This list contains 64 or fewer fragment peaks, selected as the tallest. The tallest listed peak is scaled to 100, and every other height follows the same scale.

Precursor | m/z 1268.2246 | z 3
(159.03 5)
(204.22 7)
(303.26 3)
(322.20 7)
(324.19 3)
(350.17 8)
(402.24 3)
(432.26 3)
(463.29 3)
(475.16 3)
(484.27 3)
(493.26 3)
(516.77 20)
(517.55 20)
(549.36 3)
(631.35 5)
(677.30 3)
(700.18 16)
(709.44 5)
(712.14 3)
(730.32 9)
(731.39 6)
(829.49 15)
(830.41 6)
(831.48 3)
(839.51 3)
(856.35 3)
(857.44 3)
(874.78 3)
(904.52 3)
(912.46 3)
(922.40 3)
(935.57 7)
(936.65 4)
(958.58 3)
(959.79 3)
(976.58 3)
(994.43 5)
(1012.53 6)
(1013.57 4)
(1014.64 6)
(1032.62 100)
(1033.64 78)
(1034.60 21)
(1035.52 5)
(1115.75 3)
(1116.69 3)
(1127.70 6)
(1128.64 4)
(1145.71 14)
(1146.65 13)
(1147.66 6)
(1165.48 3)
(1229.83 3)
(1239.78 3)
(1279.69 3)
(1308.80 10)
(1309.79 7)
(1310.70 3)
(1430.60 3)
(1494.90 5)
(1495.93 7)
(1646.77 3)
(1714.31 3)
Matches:
1) IM(+15.99)DDDSYGVDGMDLTSQGAGTYWYLPPEC(+57.02)FVVGK (confidence 60%)
2) IMDDDSYGVDGM(+15.99)DLTSQGAGTYWYLPPEC(+57.02)FVVGK (confidence 35%)
Taxon: Homo sapiens
Ions assigned (first sequence):
ion	m/z
y9+	1032.62
y9+ isotope	1033.64
y9++	516.77
y13++	829.49
y10+	1145.71
y10+ isotope	1146.65
y11+	1308.80
y2+	204.22
y8+	935.57
y11+ isotope	1309.79
b9+	1012.53
y12+	1494.90
y6+	709.44
b9+ isotope	1013.57
y8+ isotope	936.65
a4+	463.29
y3+	303.26
y5+	549.36
y4+	402.24
b13+	1430.60
b7+	856.35
y31++	1714.31

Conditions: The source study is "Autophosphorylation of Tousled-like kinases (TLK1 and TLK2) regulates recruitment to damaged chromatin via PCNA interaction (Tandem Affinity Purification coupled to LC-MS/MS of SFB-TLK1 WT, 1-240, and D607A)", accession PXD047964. Source organism: Homo sapiens. SFB-tagged TLK1 baits purified by streptavidin then S-protein agarose from HEK293T lysates; short in-gel trypsin digestion, C18 desalting; nanoLC on CSH C18 column, Orbitrap Fusion Lumos, data-dependent top-10 HCD. Sample details: strain: HEK293T; material: cells; treatment: tandem affinity purification with SFB-TLK1 bait; extract: streptavidin and S-protein affinity purified complexes. The protease here was trypsin. The instrument was Orbitrap Fusion Lumos. Fragment m/z values are accurate only to about 0.5.